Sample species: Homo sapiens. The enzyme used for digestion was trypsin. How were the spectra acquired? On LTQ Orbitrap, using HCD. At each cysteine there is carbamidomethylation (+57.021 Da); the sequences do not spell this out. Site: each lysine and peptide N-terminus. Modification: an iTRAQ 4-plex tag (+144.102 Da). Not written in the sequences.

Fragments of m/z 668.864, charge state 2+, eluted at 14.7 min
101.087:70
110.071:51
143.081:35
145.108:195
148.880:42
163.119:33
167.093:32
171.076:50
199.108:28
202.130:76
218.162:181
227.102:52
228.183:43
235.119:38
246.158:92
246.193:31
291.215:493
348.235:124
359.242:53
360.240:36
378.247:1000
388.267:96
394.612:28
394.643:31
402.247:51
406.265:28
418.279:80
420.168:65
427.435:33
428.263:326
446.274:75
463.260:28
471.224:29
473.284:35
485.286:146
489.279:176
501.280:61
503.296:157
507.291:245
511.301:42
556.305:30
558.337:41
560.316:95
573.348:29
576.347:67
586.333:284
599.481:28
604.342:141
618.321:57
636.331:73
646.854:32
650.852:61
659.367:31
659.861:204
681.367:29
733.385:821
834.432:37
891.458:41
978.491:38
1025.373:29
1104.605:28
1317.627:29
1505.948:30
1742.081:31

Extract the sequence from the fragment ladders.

For precursor m/z 668.864 and charge 2+: neutral mass 1335.713 Da.

Beginning at water plus a proton (19.018), read the y ions from the C-terminus:
y1 291.215: +272.197 = K(+144.10)
y2 378.247: +87.032 = S
y3 507.291: +129.044 = E
y4 636.331: +129.040 = E
y5 733.385: +97.054 = P
y6 834.432: +101.047 = T
y7 891.458: +57.026 = G
y8 978.491: +87.033 = S
Intact peptide (MH+) less the final y ion: 358.23 = a gap, perhaps L/I + T, after taking off the terminal +144.10

For the b series, read from the N-terminus and start from a proton (1.007):
b1 246.158: +245.151 = T with the terminal +144.10
b2 359.242: +113.084 = L/I
b3 446.274: +87.032 = S
b4 503.296: +57.022 = G
b5 604.342: +101.046 = T

Calculated mass 1335.713 Da; matched peptide TLSGTPEESK. Telling L from I takes more than these masses.

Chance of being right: 0.99
Explained peaks:
291.22 y1
378.25 y2
507.29 y3
636.33 y4
733.39 y5
834.43 y6
891.46 y7
978.49 y8
246.16 b1
359.24 b2
446.27 b3
503.30 b4
604.34 b5
360.24 y2-18
489.28 y3-18
618.32 y4-18
428.26 b3-18
485.29 b4-18
586.33 b5-18
218.16 a1
418.28 a3
576.35 a5
659.86 parent-18^2
199.11 int. TP
227.10 int. PE
145.11 tag ion